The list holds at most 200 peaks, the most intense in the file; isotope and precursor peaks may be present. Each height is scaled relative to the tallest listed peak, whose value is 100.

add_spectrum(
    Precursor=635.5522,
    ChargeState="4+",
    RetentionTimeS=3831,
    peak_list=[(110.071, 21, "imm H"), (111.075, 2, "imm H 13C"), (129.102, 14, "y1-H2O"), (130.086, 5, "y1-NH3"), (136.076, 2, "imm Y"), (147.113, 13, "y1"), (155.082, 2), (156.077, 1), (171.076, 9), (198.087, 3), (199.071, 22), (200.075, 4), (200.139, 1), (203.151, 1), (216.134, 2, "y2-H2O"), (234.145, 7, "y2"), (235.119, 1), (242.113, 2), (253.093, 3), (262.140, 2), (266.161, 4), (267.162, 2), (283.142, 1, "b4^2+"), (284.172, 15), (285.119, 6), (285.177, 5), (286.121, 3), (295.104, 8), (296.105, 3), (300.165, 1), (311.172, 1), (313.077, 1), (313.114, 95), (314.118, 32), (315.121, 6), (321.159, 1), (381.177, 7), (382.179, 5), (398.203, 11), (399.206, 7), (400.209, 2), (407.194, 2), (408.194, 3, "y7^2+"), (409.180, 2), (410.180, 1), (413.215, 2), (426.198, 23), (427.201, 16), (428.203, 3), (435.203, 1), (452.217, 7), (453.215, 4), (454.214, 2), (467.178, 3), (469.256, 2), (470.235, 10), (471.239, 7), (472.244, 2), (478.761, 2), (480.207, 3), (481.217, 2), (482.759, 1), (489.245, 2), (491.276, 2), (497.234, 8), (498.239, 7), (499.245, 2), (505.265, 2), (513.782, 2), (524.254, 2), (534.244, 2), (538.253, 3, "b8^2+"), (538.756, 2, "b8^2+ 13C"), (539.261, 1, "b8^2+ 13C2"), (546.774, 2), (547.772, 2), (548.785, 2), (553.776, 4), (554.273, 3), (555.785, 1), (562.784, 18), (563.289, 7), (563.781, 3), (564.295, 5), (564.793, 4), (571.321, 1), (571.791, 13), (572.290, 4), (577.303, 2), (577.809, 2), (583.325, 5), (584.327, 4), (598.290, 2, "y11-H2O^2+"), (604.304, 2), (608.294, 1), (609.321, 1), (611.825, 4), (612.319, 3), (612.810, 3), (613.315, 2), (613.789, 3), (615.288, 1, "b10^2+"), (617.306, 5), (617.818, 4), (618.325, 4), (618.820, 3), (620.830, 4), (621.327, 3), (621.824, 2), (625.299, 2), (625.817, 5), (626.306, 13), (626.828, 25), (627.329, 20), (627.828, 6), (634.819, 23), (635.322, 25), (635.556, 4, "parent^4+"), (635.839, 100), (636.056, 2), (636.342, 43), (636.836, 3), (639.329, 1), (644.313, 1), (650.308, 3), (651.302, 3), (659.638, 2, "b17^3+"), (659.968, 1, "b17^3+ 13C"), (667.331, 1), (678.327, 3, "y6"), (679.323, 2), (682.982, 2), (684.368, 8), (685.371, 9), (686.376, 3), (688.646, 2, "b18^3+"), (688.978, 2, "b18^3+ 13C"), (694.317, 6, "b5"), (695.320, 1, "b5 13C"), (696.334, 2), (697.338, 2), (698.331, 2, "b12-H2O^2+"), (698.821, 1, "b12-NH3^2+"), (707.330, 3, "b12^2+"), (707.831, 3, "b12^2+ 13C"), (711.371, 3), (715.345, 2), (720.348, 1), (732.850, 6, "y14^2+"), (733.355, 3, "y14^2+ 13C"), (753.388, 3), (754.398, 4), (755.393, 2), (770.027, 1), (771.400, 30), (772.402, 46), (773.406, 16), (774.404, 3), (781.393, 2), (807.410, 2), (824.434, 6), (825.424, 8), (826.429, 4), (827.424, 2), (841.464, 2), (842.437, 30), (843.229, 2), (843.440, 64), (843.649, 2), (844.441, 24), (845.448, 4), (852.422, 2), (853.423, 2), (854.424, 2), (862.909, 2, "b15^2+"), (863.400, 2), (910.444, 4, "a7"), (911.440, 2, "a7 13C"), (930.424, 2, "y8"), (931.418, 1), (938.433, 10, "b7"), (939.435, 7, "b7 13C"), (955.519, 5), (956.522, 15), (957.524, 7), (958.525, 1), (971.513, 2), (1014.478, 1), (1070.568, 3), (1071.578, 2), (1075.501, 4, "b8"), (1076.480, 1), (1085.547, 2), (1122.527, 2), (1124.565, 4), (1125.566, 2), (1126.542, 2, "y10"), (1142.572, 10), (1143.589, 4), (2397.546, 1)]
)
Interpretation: [Carbamidomethyl]-RTSYEPFHPGPSPVDHDSLESK, very low; else RTSYE[Carbamidomethyl]PFHPGPSPVDHDSLESK, very low
The fragments leave the site open.
Neutral mass: 2538.180 Da

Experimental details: Digested with trypsin. Which fragmentation method? HCD.